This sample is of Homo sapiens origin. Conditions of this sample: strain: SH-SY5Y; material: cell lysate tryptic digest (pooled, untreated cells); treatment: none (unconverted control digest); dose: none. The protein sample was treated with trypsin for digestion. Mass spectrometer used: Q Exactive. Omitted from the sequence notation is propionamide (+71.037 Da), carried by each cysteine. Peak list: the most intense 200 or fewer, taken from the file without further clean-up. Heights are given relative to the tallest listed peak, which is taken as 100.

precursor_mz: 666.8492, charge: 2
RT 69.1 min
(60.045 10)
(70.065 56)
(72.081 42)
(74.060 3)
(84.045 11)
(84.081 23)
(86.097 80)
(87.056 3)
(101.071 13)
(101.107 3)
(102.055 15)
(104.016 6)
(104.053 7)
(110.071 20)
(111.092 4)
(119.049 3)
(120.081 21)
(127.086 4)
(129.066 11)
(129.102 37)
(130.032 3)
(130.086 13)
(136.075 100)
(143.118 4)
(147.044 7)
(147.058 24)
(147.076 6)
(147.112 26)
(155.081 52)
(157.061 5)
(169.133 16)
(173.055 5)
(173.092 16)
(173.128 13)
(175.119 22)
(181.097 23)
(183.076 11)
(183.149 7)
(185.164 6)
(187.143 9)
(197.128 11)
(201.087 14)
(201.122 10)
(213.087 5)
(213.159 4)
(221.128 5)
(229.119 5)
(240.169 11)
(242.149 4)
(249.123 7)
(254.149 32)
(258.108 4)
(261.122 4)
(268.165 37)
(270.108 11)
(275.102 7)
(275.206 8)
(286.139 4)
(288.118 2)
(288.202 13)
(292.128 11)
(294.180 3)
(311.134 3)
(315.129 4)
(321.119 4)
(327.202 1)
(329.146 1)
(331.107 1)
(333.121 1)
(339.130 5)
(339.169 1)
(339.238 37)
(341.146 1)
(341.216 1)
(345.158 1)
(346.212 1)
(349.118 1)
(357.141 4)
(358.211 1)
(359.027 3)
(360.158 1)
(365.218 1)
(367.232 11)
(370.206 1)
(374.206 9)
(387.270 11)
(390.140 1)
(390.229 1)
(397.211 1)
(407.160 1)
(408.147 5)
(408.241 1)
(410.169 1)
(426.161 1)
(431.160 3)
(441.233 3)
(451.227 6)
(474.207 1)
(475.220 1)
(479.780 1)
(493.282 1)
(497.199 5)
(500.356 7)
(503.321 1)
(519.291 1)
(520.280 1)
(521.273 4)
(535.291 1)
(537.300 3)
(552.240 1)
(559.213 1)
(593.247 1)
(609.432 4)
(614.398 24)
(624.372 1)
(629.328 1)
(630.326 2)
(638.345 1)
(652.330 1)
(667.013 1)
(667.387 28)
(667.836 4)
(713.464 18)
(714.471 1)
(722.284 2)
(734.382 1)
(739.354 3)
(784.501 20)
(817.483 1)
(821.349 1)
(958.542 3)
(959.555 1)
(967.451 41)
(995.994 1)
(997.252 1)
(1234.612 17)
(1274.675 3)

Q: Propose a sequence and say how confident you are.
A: EASSCAVNLVLR
ID confidence: very strong, 99%

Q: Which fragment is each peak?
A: imm. L/I = 86.10, imm. V = 72.08, y5 = 614.40, y1 = 175.12, y7 = 784.50, y6 = 713.46, a2 = 173.09, a1 = 102.06, b2 = 201.09, y2 = 288.20, b3-H2O = 270.11, imm. E-H2O = 84.05, y3 = 387.27, b2-H2O = 183.08, imm. S = 60.05, y4 = 500.36, b4-H2O = 357.14, y8 = 958.54, imm. N = 87.06, b3 = 288.12, y8^2 = 479.78, internal CAV = 345.16, internal VNL = 327.20, internal SCA = 333.12, internal SSC = 349.12, internal SSC-H2O = 331.11, y6 isotope = 714.47
Likely co-fragmented peptide: VPGLPMSDQYVK [z=2] - y1 = 147.11, b2 = 197.13, b3 = 254.15, b4 = 367.23, y4 = 537.30, y5 = 652.33, y8 = 967.45, y11 = 1234.61